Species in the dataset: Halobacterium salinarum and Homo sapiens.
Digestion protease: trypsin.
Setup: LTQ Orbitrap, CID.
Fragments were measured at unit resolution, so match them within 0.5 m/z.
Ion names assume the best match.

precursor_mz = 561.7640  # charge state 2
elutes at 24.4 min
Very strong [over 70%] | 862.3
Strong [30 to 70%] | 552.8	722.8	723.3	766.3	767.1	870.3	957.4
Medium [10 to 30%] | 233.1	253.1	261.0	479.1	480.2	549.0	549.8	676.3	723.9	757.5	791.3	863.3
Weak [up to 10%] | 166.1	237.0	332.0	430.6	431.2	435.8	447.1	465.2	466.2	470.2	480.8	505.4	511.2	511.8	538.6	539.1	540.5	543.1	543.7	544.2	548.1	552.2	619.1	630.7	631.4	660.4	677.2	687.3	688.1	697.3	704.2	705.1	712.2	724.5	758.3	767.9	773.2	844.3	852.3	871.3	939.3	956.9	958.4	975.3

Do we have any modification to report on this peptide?
The answer is no.

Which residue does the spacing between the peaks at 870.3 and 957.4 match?
The gap is 87.1, which matches serine (S), residue mass 87.0.

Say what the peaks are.
ion	m/z
y1+	166.1
a2+	233.1
y2+	253.1
b2+	261.0
b3+	332.0
b4+	447.1
b10++ or y10-H2O++	479.1
y5+	548.1
p-H2O++	552.8
y6+	619.1
y7+	676.3
y7+ iso1	677.2
b7+	712.2
y8-H2O+	773.2
y8+	791.3
y9-H2O+	844.3
b9-H2O+	852.3
y9+	862.3
y9+ iso1	863.3
b9+	870.3
b9+ iso1	871.3
b10-H2O+	939.3
b10+	957.4
b10+ iso1	958.4
y10+	975.3

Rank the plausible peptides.
FLADGAHSASF (prob. 99%)

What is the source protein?
Small ribosomal subunit protein uS7 (rps7, P0CX01, Halobacterium salinarum), residues 159 to 169.

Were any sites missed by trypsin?
The peptide contains none.

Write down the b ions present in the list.
b2, b3, b4, b7, b9 and b10.

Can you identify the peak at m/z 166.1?
m/z 166.1 is identified as y1+, representing the last residue (F), charge 1+.